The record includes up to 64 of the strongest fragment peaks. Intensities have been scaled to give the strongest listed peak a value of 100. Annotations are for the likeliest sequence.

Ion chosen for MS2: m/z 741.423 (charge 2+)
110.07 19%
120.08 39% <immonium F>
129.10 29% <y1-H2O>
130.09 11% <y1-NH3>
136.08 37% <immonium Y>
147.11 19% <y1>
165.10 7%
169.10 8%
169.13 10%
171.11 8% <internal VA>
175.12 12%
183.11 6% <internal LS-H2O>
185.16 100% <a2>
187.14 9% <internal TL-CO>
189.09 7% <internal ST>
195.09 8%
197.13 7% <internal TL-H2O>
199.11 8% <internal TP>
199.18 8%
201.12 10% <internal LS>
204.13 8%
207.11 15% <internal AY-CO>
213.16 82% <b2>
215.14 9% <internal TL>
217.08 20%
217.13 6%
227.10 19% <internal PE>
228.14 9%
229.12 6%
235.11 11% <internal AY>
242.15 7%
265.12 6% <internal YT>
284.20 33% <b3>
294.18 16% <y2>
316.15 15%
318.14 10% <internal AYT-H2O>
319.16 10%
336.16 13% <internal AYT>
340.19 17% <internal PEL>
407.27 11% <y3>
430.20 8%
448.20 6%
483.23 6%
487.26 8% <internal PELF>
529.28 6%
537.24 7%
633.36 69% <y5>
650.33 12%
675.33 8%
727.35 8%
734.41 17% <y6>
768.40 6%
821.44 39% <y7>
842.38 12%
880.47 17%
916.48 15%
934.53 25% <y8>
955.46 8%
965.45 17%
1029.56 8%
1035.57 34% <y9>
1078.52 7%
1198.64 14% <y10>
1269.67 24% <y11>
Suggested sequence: IVAYTLSTPELFK [strong, 90%]
Matched intensity: 71%
Cleavages seen: 10 of 12
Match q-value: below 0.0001
Protein match: Aspartate aminotransferase (GOT1, A0A5F9CJY4)
Protein positions: 335-347
Order taken from the database: I1-V2, P9-E10

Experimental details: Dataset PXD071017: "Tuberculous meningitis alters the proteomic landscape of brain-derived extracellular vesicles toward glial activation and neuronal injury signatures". The sample under study is from Oryctolagus cuniculus. Recorded for this sample: material: brain-derived extracellular vesicles. Proteins were subjected to digestion with trypsin. Instrument | Orbitrap Exploris 240.